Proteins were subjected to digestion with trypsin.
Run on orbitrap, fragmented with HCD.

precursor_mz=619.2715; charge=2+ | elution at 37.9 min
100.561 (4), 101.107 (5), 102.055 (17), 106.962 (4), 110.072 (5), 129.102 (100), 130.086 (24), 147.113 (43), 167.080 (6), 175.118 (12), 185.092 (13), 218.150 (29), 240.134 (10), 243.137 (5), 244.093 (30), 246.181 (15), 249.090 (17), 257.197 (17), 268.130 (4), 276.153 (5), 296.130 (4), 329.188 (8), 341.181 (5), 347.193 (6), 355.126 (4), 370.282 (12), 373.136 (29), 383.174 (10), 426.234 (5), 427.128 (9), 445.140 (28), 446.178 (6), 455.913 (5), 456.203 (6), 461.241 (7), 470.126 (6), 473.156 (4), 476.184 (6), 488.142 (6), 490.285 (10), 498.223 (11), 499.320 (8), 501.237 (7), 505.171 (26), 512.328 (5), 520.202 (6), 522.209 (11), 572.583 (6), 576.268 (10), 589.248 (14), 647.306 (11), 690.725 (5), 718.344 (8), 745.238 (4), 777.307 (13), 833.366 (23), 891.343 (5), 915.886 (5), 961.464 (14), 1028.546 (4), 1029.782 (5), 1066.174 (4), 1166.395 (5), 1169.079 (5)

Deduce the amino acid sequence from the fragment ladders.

Precursor at m/z 619.2715 and 2+, hence neutral mass 1236.528 Da.

Beginning at water plus a proton (19.018), read the y ions from the C-terminus:
y1 147.113: +128.095 = K
y2 218.150: +71.037 = A
y3 347.193: +129.043 = E
y4 461.241: +114.048 = N
y5 576.268: +115.027 = D
y6 647.306: +71.038 = A
y7 718.344: +71.038 = A
y8 833.366: +115.022 = D
y9 961.464: +128.098 = K
Whole peptide (MH+) minus the last y ion: 276.07 = a gap consistent with E + M(+15.99)

Take a proton (1.007) as the start and read the b series from the N-terminus:
b? 520.202: +519.195 = residues not identified by this step
b? 777.307: +257.105 = a gap consistent with A + W, or E + Q
b? 891.343: +114.036 = N
Subtract the last b ion from the whole peptide (MH+, less water): 328.18 = residues not identified by this step

So far the sequence reads (276.07 Da)KDAADNEAK, with masses in place of the unread parts.

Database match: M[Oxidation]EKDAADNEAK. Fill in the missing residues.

The gap of 276.07 is M[Oxidation]E, calculated 276.078.
The whole peptide comes to 1236.529 Da, against 1236.528 measured.

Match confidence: near certain, 99%
What each peak is: {"101.107": "K immonium", "102.055": "E immonium", "129.102": "y1-H2O", "130.086": "y1-NH3", "147.113": "y1", "218.150": "y2", "249.090": "a2", "296.130": "b5 2+", "329.188": "y3-H2O", "341.181": "b3-CH4SO", "347.193": "y3", "373.136": "DAAD internal", "446.178": "b8 2+", "461.241": "y4", "520.202": "b4", "576.268": "y5", "647.306": "y6", "718.344": "y7", "777.307": "b7", "833.366": "y8", "891.343": "b8", "961.464": "y9"}